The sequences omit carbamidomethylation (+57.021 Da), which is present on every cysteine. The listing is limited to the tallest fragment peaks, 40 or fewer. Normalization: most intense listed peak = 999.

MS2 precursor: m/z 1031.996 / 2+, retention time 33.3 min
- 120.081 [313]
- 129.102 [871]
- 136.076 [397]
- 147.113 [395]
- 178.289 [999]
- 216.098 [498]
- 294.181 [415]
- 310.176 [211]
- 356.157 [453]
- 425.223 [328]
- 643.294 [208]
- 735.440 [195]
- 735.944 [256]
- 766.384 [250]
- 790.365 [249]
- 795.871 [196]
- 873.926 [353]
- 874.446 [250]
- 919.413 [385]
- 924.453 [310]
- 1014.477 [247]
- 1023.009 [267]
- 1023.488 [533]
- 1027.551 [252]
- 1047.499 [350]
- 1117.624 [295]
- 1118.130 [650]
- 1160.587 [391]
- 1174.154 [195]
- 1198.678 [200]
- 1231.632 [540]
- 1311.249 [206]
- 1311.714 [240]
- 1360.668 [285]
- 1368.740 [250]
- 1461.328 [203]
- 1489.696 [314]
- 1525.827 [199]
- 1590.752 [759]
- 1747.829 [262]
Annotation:
y1	147.113
y2	294.181
y3	425.223
y5	643.294
y6	790.365
y7	919.413
y8	1047.499
y9	1160.587
y10	1231.632
y11	1360.668
y12	1489.696
y13	1590.752
y13++	795.871
y15++	873.926
y16++	924.453
b2	216.098
y1-H2O	129.102
b4-H2O	356.157
precursor-NH3++	1023.488
Imm-F	120.081
Best candidate: NTTGVTEEALKEFSMMFK, very high, 99%
Bonds covered: 14 of 17; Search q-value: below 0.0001; Source protein: Spectrin alpha chain, non-erythrocytic 1 (Sptan1, P16546)

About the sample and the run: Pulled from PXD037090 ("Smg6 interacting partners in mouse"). The sample comes from Mus musculus. Experimental condition: material: chromatoid body from testis; genotype: Smg6 germ-cell conditional knockout (Ngn3-Cre); extract: DDX4 immunoprecipitation (chromatoid body isolation). Enzyme: trypsin. Fragment spectra were generated by HCD and measured on LTQ Orbitrap Elite.